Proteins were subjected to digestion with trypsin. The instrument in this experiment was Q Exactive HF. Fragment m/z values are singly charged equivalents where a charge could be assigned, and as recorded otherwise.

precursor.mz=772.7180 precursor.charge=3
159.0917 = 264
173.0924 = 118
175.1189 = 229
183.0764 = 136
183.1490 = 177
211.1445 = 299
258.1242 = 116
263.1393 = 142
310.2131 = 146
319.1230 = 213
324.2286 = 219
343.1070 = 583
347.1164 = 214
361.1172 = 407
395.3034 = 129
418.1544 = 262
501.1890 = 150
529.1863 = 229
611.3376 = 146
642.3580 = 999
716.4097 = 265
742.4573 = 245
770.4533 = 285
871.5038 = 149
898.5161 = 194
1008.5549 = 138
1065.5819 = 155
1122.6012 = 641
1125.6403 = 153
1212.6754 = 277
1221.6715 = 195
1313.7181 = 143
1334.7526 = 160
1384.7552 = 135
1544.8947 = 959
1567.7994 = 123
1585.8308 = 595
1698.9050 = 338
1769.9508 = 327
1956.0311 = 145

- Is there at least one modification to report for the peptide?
  Yes. Modification list: carbamidomethylation on C3.

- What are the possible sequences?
  EAC(+57.02)WAISNATSGGLQKPEQIR (prob. 99%)

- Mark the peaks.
  159.0917  imm. W
173.0924  a2
175.1189  y1
183.0764  b2-H2O
258.1242  int(WA)
319.1230  int(C(+57.02)W-CO)
343.1070  b3-H2O
347.1164  int(C(+57.02)W)
361.1172  b3
418.1544  int(AC(+57.02)W)
529.1863  b4-H2O
642.3580  y5
770.4533  y6
898.5161  y7
1125.6403  y10
1212.6754  y11
1313.7181  y12
1384.7552  y13
1585.8308  y15
1698.9050  y16
1769.9508  y17
1956.0311  y18